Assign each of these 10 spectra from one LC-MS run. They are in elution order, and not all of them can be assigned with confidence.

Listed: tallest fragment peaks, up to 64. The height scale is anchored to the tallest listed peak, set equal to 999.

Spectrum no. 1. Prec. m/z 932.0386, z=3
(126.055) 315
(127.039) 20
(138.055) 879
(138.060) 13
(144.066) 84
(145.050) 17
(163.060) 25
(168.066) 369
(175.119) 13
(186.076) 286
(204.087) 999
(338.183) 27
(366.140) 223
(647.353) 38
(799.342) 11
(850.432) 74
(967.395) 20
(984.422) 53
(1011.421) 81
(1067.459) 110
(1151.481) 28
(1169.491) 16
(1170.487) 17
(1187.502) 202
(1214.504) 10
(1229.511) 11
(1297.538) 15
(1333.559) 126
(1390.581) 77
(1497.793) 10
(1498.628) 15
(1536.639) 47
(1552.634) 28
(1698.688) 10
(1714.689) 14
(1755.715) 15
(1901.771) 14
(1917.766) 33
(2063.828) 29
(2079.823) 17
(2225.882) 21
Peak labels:
- 204.087: oxonium HexNAc
- 138.055: oxonium HexNAc fragment
- 168.066: oxonium HexNAc-2H2O
- 186.076: oxonium HexNAc-H2O
- 366.140: oxonium HexHexNAc
- 1187.502: Y1
- 1333.559: Y1+Fuc
- 144.066: oxonium HexNAc fragment
- 1390.581: Y2
- 984.422: Y0
- 1536.639: Y2+Fuc
- 1552.634: Y3
- 338.183: y2
- 1714.689: Y4
- 175.119: y1
- 799.342: y6
Rank 1: N(HexNAc5Hex4Fuc1)ASNMEYR
ID confidence: probable

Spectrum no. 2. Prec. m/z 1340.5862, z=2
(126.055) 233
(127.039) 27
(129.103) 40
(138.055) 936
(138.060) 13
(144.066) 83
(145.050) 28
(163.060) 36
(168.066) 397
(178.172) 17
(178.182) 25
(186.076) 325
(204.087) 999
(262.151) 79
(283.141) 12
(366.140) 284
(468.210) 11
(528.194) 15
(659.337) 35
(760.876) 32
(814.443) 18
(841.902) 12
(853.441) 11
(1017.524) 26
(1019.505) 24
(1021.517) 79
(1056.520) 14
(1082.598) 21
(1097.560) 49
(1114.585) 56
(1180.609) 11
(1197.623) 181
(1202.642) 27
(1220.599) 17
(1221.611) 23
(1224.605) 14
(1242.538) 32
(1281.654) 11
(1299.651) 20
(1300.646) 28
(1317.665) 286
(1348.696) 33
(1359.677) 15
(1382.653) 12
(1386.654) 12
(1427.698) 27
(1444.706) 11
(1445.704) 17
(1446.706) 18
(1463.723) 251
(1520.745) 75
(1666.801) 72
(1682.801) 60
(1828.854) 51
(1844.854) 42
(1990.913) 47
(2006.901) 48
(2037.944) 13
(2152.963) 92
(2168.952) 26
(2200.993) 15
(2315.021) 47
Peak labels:
- 204.087: oxonium HexNAc
- 138.055: oxonium HexNAc fragment
- 168.066: oxonium HexNAc-2H2O
- 186.076: oxonium HexNAc-H2O
- 1317.665: Y1
- 366.140: oxonium HexHexNAc
- 1463.723: Y1+Fuc
- 144.066: oxonium HexNAc fragment
- 262.151: y2
- 1520.745: Y2
- 1666.801: Y2+Fuc
- 1682.801: Y3
- 1114.585: Y0
- 2006.901: Y5
- 1844.854: Y4
- 659.337: Y1²⁺
- 760.876: Y2²⁺
- 814.443: y7
- 528.194: oxonium Hex2HexNAc
- 841.902: Y3²⁺
- 283.141: b3-H2O
- 853.441: b8
Rank 1: DGKPLLNDSR plus an N-glycan near 1566 Da; its composition is open
ID confidence: probable

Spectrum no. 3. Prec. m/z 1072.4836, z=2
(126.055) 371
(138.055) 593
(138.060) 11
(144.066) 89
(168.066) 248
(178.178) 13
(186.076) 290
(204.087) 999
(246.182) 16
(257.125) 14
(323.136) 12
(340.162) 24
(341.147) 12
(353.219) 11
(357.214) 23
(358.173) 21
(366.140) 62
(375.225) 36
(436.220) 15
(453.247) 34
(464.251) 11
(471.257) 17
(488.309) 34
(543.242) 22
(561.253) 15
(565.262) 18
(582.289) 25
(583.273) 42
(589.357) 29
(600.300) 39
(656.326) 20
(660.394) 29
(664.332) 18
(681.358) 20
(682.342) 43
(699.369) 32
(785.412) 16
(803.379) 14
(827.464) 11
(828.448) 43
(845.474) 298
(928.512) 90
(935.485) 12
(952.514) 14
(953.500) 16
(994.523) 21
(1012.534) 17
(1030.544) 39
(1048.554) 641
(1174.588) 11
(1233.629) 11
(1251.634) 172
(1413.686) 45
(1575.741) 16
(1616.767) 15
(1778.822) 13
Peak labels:
- 204.087: oxonium HexNAc
- 1048.554: Y1
- 138.055: oxonium HexNAc fragment
- 845.474: Y0
- 186.076: oxonium HexNAc-H2O
- 168.066: oxonium HexNAc-2H2O
- 1251.634: Y2
- 144.066: oxonium HexNAc fragment
- 366.140: oxonium HexHexNAc
- 1413.686: Y3
- 682.342: b7-NH3
- 583.273: b6-NH3
- 600.300: b6
- 375.225: y3
- 488.309: y4
- 453.247: b5-H2O
- 699.369: b7
- 589.357: y5
- 660.394: y6
- 582.289: b6-H2O
- 340.162: b4-H2O
- 357.214: y3-H2O
- 358.173: b4
- 681.358: b7-H2O
- 471.257: b5
- 246.182: y2
- 1575.741: Y4
- 257.125: b3
- 341.147: b4-NH3
Rank 1: AN(HexNAc4Hex3)ATIEVK
ID confidence: probable

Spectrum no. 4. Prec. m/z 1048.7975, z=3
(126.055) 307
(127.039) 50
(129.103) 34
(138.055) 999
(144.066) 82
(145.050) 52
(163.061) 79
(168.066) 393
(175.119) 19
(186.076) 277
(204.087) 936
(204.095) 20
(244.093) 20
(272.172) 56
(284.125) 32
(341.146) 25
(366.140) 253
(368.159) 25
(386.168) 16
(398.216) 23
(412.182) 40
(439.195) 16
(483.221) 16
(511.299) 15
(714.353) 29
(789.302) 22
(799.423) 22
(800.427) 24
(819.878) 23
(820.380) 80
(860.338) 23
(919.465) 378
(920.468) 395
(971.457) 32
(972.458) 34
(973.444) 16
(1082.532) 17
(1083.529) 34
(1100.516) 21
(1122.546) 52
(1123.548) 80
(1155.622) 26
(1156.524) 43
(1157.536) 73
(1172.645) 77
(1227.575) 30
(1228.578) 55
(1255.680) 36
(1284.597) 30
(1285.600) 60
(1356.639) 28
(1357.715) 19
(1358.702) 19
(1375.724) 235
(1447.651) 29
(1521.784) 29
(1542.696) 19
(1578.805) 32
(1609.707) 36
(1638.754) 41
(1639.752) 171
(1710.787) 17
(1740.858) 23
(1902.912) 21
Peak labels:
- 138.055: oxonium HexNAc fragment
- 204.087: oxonium HexNAc
- 168.066: oxonium HexNAc-2H2O
- 186.076: oxonium HexNAc-H2O
- 366.140: oxonium HexHexNAc
- 1375.724: Y1
- 144.066: oxonium HexNAc fragment
- 1172.645: Y0
- 129.103: y1-H2O
- 1578.805: Y2
- 1521.784: Y1+Fuc
- 1740.858: Y3
- 398.216: y3
- 1902.912: Y4
- 511.299: y4
Rank 1: LVN(HexNAc5Hex5Fuc1)STFLHNK
ID confidence: probable

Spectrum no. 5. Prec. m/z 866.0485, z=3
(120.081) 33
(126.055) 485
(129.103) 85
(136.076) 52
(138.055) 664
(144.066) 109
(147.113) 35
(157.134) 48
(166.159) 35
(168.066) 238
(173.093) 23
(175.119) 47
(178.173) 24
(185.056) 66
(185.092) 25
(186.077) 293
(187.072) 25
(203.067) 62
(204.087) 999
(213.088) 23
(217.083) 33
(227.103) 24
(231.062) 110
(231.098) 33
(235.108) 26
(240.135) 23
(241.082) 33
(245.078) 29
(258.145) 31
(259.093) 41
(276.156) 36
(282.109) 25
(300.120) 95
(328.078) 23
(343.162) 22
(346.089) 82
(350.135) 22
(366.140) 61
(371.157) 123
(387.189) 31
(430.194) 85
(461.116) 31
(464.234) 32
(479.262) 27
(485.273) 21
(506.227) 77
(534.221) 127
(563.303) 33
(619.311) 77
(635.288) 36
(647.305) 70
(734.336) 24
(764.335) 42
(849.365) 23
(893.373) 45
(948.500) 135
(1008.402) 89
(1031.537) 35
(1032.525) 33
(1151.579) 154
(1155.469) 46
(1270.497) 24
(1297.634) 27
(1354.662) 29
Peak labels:
- 204.087: oxonium HexNAc
- 138.055: oxonium HexNAc fragment
- 186.077: oxonium HexNAc-H2O
- 168.066: oxonium HexNAc-2H2O
- 1151.579: Y1
- 948.500: Y0
- 144.066: oxonium HexNAc fragment
- 129.103: y1-H2O
- 366.140: oxonium HexHexNAc
- 147.113: y1
- 563.303: y4
- 464.234: y3
- 1354.662: Y2
- 1297.634: Y1+Fuc
- 173.093: internal AT
- 485.273: b5
Rank 1: NATVVWMK, glycosylated (about 1648 Da of glycan, composition uncertain)
ID confidence: probable

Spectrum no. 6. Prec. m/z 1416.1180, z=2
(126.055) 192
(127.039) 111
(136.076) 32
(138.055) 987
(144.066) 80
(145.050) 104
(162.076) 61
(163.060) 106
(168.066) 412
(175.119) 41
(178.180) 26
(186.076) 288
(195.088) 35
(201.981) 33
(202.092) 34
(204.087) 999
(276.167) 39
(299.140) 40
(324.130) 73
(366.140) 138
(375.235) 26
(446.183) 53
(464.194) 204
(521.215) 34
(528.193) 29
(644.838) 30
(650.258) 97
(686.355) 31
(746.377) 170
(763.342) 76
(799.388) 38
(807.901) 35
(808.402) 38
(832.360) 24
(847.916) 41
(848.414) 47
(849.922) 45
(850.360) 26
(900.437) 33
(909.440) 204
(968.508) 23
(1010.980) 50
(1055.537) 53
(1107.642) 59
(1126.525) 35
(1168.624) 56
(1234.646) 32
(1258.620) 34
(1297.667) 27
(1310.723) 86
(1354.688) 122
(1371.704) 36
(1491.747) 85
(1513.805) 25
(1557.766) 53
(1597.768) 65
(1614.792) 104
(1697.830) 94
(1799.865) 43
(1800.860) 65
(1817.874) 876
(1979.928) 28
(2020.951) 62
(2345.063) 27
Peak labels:
- 204.087: oxonium HexNAc
- 138.055: oxonium HexNAc fragment
- 1817.874: Y1
- 168.066: oxonium HexNAc-2H2O
- 186.076: oxonium HexNAc-H2O
- 464.194: b3
- 909.440: Y1²⁺
- 366.140: oxonium HexHexNAc
- 1614.792: Y0
- 650.258: b5
- 144.066: oxonium HexNAc fragment
- 763.342: b6
- 324.130: internal HGE
- 2020.951: Y2
- 446.183: b3-H2O
- 1010.980: Y2²⁺
- 175.119: y1
- 299.140: a2
- 276.167: y2
- 808.402: Y0²⁺ 13C
- 195.088: internal HG
- 807.901: Y0²⁺
- 1126.525: b9
- 521.215: b4
- 136.076: imm. Y
- 644.838: y11²⁺
- 528.193: oxonium Hex2HexNAc
- 2345.063: Y4
- 375.235: y3
- 832.360: b7-H2O
Rank 1: YYHGELSYLN(HexNAc2Hex5)VTR
ID confidence: probable

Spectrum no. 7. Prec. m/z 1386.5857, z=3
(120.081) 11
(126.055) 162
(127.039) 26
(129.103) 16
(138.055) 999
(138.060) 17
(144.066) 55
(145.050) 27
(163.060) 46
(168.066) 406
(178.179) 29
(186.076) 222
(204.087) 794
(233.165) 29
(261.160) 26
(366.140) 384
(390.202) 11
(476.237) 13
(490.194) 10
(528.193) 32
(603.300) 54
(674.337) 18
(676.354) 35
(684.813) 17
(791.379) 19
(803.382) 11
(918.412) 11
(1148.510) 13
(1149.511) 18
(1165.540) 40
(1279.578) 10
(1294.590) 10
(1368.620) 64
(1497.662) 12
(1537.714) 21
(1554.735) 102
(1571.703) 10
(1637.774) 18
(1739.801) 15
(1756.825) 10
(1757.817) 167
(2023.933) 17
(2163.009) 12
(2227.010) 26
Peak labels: none made
Rank 1: unknown

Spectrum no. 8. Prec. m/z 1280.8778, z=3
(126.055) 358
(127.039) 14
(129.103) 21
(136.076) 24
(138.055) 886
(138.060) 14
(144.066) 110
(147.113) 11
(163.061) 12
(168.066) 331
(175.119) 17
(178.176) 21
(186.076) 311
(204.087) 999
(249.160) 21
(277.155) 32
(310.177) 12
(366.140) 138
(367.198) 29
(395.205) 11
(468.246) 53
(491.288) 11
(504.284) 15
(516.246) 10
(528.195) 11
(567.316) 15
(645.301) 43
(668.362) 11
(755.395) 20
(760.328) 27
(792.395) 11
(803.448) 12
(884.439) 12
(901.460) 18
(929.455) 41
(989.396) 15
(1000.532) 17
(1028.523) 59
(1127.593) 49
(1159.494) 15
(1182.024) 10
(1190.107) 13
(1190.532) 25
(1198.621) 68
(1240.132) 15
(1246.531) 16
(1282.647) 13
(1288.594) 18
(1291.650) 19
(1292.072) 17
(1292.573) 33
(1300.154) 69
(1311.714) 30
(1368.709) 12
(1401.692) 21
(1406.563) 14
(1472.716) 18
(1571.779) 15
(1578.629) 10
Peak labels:
- 204.087: oxonium HexNAc
- 138.055: oxonium HexNAc fragment
- 168.066: oxonium HexNAc-2H2O
- 186.076: oxonium HexNAc-H2O
- 366.140: oxonium HexHexNAc
- 144.066: oxonium HexNAc fragment
- 645.301: y5
- 1292.573: Y1²⁺ 13C
- 760.328: y6
- 1190.532: Y0²⁺
- 136.076: imm. Y
- 175.119: y1
- 1292.072: Y1²⁺
- 1246.531: y11
- 504.284: b4
- 1159.494: y10
- 989.396: y8
- 1406.563: y12
- 803.448: b6
- 395.205: y3
- 528.195: oxonium Hex2HexNAc
Rank 1: FKLDWLGN(HexNAc4Hex4)C(cam)SGLNDDSYGYR
ID confidence: probable

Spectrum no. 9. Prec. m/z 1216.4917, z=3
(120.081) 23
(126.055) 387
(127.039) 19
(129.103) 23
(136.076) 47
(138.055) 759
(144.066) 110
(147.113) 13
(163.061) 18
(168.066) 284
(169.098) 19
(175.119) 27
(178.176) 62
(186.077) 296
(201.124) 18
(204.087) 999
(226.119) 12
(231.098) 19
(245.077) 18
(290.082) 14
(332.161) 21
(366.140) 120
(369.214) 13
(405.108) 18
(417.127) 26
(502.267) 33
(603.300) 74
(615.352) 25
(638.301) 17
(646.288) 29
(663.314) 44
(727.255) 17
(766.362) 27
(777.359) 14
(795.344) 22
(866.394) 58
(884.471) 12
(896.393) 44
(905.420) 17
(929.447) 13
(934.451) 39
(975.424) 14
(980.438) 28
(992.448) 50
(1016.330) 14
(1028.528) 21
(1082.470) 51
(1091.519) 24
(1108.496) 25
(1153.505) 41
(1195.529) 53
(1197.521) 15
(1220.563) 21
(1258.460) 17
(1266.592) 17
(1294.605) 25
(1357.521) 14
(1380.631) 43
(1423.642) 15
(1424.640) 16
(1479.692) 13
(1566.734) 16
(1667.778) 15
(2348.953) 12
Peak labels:
- 204.087: oxonium HexNAc
- 138.055: oxonium HexNAc fragment
- 186.077: oxonium HexNAc-H2O
- 168.066: oxonium HexNAc-2H2O
- 366.140: oxonium HexHexNAc
- 144.066: oxonium HexNAc fragment
- 992.448: y10
- 663.314: y6
- 646.288: y6-NH3
- 1294.605: Y1
- 1091.519: Y0
- 129.103: y1-H2O
- 332.161: y6²⁺
- 169.098: b2-H2O
- 905.420: y9
- 777.359: y7
- 975.424: y10-NH3
- 147.113: y1
- 226.119: b3-H2O
Rank 1: VSGANPMSSN(HexNAc7Hex7)K
ID confidence: probable

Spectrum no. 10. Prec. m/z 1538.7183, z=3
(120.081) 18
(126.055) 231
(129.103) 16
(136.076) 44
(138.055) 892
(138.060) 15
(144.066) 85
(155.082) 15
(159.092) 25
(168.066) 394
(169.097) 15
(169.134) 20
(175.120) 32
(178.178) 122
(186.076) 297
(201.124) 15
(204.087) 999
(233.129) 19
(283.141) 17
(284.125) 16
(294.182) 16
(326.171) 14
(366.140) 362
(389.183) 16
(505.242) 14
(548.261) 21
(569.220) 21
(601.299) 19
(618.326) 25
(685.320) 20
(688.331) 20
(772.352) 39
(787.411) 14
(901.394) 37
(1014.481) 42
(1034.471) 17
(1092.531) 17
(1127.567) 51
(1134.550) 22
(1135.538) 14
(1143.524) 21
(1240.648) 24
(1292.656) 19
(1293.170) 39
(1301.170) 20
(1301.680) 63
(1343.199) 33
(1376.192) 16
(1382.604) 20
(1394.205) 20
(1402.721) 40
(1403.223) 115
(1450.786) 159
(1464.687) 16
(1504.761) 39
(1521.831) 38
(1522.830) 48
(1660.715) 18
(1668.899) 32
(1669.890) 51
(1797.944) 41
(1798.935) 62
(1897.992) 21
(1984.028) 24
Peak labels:
- 204.087: oxonium HexNAc
- 138.055: oxonium HexNAc fragment
- 168.066: oxonium HexNAc-2H2O
- 366.140: oxonium HexHexNAc
- 186.076: oxonium HexNAc-H2O
- 1450.786: y13
- 1403.223: Y1²⁺ 13C
- 144.066: oxonium HexNAc fragment
- 1798.935: y16 13C
- 1127.567: y10
- 1669.890: y15 13C
- 1522.830: y14 13C
- 1014.481: y9
- 1797.944: y16
- 1402.721: Y1²⁺
- 772.352: y7
- 1521.831: y14
- 901.394: y8
- 1668.899: y15
- 175.120: y1
- 618.326: b6
- 1984.028: y18
- 1240.648: y11
- 1134.550: b11-NH3
- 548.261: y5
- 1301.170: Y0²⁺
- 688.331: b7-NH3
- 685.320: y6
- 601.299: b6-NH3
- 120.081: imm. F
- 201.124: internal LS
- 169.097: internal AP
- 155.082: b2-H2O
- 505.242: b5
Rank 1: ATAFNLSVEFAPIILLESHC(cam)AAAR with an N-glycan of about 2013 Da, composition not settled
ID confidence: probable

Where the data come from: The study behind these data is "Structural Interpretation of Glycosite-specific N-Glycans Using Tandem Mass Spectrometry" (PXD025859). Sample details: organism: Mus musculus; material: brain; treatment: sialidase. Cleaved with trypsin. Run on Orbitrap Fusion Lumos, fragmented with HCD.